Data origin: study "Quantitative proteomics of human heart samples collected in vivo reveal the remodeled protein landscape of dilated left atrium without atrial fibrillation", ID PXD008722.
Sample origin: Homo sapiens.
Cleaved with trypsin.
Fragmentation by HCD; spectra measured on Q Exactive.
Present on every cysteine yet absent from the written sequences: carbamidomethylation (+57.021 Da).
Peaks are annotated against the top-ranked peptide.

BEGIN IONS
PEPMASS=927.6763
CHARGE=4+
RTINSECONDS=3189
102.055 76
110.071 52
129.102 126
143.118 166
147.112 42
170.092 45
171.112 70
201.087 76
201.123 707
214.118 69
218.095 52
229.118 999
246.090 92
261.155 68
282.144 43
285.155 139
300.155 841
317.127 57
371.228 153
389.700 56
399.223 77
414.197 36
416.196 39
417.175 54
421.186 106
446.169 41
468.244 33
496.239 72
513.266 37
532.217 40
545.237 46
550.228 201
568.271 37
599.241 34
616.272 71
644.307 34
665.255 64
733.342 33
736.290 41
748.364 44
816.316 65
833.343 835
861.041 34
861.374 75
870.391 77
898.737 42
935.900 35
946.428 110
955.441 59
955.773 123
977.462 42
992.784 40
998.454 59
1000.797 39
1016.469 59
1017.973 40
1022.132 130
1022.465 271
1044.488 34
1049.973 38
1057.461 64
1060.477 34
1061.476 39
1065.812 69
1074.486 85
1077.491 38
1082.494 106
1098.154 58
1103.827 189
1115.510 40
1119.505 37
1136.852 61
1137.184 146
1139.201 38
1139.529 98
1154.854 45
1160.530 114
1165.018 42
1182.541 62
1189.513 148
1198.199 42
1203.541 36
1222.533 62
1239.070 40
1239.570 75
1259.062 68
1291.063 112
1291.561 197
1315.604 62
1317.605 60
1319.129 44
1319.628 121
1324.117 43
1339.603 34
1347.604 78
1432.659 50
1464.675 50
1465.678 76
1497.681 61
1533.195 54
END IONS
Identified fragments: {"y1 +K": 147.112, "y2 +N": 261.155, "y3 +C": 421.186, "y4 +E": 550.228, "y5 +D": 665.255, "y6 +A": 736.290, "y7 +P": 833.343, "y7++": 417.175, "y8 +L": 946.428, "y9 +Q": 1074.486, "y10 +D": 1189.513, "y11 +K": 1317.605, "y12 +F": 1464.675, "y17++": 1049.973, "y19++ +TE": 1165.018, "y20++ +D": 1222.533, "y21++ +H": 1291.063, "y21+++": 861.041, "y22++ +I": 1347.604, "y22+++": 898.737, "y24++ +GI": 1432.659, "y24+++": 955.441, "y25+++ +E": 998.454, "y26+++ +A": 1022.132, "y27+++ +M": 1065.812, "y28+++ +N": 1103.827, "y29+++ +V": 1136.852, "y30+++ +A": 1160.530, "y31+++ +E": 1203.541, "b2 +VE": 229.118, "b3 +A": 300.155, "b4 +V": 399.223, "b5 +N": 513.266, "b6 +M": 644.307, "y1-H2O": 129.102, "y4-H2O": 532.217, "y7-NH3": 816.316, "y9-NH3": 1057.461, "y17-CH4SO++": 1017.973, "y21-CH4SO++": 1259.062, "y22-CH4SO++": 1315.604, "b3-H2O": 282.144, "b5-NH3": 496.239, "a2": 201.123, "a4": 371.228, "int(AV-CO)": 143.118, "int(AV)": 171.112, "int(EA)": 201.087, "int(VN)": 214.118, "int(NM-CO)": 218.095, "int(NM)": 246.090, "int(AVN)": 285.155, "int(NMA)": 317.127, "int(EAVN)": 414.197, "int(AVNM)": 416.196, "int(NMAE)": 446.169, "Imm-E": 102.055, "Imm-H": 110.071, "y21+++ isotope": 861.374, "y24+++ isotope": 955.773, "y26+++ isotope": 1022.465, "y29+++ isotope": 1137.184, "y21++ isotope": 1291.561, "y12 isotope": 1465.678}
Peptide: VEAVNMAEGIIHDTETKM(+15.99)EEFKDQLPADECNK
Probability: 0.99
Chemical formula: C155H247N41O58S3; Theoretical neutral mass: 3706.6801 Da; Share of listed intensity explained: 82%; Source protein: Stress-70 protein, mitochondrial (HSPA9, P38646); Location: 579-610; Order taken from the database: G9-I10, T14-E15, T16-E20